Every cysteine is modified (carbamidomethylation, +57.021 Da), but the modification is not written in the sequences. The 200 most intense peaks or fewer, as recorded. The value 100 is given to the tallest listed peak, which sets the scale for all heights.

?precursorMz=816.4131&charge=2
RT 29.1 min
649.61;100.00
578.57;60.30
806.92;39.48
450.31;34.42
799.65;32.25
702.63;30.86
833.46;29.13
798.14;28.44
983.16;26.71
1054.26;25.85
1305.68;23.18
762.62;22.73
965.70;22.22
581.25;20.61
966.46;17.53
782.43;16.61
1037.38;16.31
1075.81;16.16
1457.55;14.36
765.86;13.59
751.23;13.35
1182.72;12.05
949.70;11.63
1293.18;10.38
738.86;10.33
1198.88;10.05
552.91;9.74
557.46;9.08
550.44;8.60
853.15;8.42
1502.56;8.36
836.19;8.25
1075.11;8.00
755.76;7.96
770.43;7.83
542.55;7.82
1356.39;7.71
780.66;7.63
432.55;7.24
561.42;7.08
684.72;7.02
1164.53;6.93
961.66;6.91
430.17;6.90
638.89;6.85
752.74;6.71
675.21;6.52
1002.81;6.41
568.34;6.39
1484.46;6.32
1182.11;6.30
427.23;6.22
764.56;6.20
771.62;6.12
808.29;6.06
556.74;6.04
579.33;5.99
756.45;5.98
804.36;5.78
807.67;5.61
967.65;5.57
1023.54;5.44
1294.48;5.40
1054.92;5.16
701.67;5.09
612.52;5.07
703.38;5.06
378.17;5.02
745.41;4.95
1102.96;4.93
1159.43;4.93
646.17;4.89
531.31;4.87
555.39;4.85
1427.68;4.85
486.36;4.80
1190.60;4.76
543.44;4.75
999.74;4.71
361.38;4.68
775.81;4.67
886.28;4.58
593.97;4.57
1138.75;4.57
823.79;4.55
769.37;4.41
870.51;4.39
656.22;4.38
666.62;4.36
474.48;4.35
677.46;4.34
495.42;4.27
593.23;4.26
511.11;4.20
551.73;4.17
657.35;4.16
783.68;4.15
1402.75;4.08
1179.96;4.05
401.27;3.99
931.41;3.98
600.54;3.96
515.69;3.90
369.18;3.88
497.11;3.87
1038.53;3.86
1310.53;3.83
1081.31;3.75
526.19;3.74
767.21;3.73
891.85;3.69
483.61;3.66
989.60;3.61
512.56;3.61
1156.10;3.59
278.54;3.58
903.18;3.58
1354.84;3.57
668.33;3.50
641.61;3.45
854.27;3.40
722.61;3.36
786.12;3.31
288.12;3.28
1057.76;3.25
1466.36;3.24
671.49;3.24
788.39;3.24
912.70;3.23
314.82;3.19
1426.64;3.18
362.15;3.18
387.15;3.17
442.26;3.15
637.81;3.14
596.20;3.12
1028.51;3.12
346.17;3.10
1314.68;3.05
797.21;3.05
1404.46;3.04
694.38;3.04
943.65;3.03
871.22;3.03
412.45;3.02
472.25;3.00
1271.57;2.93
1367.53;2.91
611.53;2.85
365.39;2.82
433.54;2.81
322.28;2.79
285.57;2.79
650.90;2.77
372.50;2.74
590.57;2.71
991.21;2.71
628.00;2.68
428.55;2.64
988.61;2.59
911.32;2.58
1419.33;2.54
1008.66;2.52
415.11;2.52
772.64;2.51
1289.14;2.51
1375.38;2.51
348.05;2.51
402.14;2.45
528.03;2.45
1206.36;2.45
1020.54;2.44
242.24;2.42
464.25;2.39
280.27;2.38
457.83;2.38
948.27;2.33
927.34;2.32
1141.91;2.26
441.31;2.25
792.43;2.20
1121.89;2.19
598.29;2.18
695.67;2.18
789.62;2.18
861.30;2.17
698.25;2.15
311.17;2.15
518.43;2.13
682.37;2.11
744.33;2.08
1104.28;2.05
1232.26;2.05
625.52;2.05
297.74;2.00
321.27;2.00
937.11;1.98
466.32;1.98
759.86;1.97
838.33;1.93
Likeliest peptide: INVDDNQALAQQFR (confidence 99%)
Modified residues: none
Molecular formula: C69H110N22O24
Mass error: +3.3 ppm
Precursor neutral mass: 1630.812 Da
Labelled peaks: 649.61 [y5]; 578.57 [y4]; 806.92 [precursor-18^2]; 450.31 [y3]; 799.65 [b7]; 702.63 [y12^2]; 833.46 [y7]; 1305.68 [y11]; 762.62 [y6]; 965.70 [b9-18]; 782.43 [b7-17]; 1075.81 [y9]; 1457.55 [b13]; 751.23 [y13-18^2]; 1182.72 [b11]; 557.46 [b5]; 961.66 [y8]; 870.51 [b8]; 671.49 [b6]; 442.26 [b4]; 322.28 [y2]

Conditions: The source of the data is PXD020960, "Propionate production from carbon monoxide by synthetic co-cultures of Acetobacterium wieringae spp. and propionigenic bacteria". Species listed for the study: Acetobacterium wieringae and Anaerotignum neopropionicum DSM 3847. Proteins were proteolysed with trypsin. Instrument = LTQ Orbitrap; fragmentation = CID. Low-resolution MS/MS; allow 0.5 m/z on fragment masses.